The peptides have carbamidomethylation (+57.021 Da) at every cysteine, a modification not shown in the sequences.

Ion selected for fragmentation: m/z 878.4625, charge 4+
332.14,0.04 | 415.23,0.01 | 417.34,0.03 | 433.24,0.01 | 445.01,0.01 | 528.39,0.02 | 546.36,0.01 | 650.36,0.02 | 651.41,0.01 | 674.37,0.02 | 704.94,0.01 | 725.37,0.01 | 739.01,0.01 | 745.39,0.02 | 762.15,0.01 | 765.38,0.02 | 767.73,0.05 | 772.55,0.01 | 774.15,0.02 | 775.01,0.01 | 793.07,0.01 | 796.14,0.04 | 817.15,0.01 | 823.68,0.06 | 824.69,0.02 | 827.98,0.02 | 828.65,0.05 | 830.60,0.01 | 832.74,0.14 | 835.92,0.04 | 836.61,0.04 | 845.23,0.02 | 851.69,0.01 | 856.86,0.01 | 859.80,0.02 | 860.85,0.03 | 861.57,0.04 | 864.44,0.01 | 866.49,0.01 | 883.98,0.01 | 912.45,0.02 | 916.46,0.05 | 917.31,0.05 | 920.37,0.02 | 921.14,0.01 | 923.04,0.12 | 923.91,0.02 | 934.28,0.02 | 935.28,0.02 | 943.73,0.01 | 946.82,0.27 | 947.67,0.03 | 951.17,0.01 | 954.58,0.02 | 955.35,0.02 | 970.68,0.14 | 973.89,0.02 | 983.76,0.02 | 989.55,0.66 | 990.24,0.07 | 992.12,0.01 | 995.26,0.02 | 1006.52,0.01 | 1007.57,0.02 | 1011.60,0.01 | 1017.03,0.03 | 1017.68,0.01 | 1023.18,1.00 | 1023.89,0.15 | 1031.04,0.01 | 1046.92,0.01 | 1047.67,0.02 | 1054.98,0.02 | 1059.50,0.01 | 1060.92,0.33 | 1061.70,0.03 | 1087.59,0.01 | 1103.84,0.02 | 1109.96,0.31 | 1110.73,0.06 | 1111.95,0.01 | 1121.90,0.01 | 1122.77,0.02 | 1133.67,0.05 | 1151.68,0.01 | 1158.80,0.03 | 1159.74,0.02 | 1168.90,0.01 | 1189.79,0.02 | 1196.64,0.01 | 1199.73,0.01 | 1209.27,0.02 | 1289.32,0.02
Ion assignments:
  650.36 y5
  765.38 y6 +D
  935.28 y8 +AV
  923.04 y27^3
  946.82 y28^3 +A
  1023.18 y31^3 +TGA
  1060.92 y32^3 +I
  1109.96 y33^3 +F
  332.14 b3 +IAF
  745.39 b8
  989.55 y30^3 or y9-NH3
  651.41 y5+i
Likeliest peptide: IAFITGAAQGIGEAVARTLASQGAHIAAVDYNPEK, probability 99%
Mods: none
Formula: C155H248N44O49
Theoretical neutral mass: 3509.8267 Da
Share of listed intensity explained: 57%
Bond coverage: 8 of 34
Protein: 2,3-dihydro-2,3-dihydroxybenzoate dehydrogenase (dhbA, P39071)
Species: Bacillus subtilis

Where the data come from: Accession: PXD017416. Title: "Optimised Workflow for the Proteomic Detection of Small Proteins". The origin of the sample is Bacillus subtilis subsp. subtilis str. 168. The sample: strain: 168 trp+; material: cells (intracellular proteins); extract: Lys-C digest; method: LTQ Orbitrap Elite, CID. Fragmentation used: CID. MS2 resolution: low (0.5 m/z tolerance).